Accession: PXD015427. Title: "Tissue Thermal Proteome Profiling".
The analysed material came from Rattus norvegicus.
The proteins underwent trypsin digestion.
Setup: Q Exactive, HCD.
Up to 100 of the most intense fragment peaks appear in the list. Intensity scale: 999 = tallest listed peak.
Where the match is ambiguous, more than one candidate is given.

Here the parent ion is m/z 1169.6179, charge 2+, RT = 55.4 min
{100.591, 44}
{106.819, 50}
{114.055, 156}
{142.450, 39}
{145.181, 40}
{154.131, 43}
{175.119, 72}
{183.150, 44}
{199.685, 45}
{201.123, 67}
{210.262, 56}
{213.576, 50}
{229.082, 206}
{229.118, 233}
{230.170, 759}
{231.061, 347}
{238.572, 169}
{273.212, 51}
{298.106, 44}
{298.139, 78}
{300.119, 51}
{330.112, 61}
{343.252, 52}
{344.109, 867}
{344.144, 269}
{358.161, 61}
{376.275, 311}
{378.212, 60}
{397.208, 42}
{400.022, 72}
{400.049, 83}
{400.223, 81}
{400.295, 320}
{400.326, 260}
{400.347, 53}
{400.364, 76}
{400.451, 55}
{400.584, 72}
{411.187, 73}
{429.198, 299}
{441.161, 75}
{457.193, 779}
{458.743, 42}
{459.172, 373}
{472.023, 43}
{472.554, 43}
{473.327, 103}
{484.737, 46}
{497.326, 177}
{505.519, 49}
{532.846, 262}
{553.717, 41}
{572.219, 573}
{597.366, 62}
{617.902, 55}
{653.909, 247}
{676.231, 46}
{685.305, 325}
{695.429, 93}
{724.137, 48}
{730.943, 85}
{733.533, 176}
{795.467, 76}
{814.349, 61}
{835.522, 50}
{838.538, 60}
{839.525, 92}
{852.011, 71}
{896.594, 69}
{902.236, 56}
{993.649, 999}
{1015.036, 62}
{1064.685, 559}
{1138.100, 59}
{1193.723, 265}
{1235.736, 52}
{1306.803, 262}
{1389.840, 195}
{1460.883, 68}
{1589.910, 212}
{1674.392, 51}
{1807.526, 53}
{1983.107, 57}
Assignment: (+42.01)-ADDIDIEAM(+15.99)LEAPYK(+229.16)K(+229.16)
Match probability: 0.99
Modified residues: acetylation on the N-terminus, oxidation on M9, a TMT 6/10/11-plex tag on K15 and a TMT 6/10/11-plex tag on K16
Precursor error: +1.4 ppm
Backbone bonds with an ion: 14 of 15
Observed mass: 2337.221 Da
Order not shown by the fragments: A8-M9
Fragment assignments: b1 (114.055), int DI-28 (201.123), b2 (229.082), int DI (229.118), tag ion (230.170), int DD (231.061), int EAP (298.139), b3 (344.109), int DDI (344.144), int DIE (358.161), y1 (376.275), a4 (429.198), b4 (457.193), int DDID (459.172), b5 (572.219), b6 (685.305), y2 (733.533), b7 (814.349), y3 (896.594), y4 (993.649), y5 (1064.685), y6 (1193.723), y7 (1306.803), y8-64 (1389.840), y9-64 (1460.883)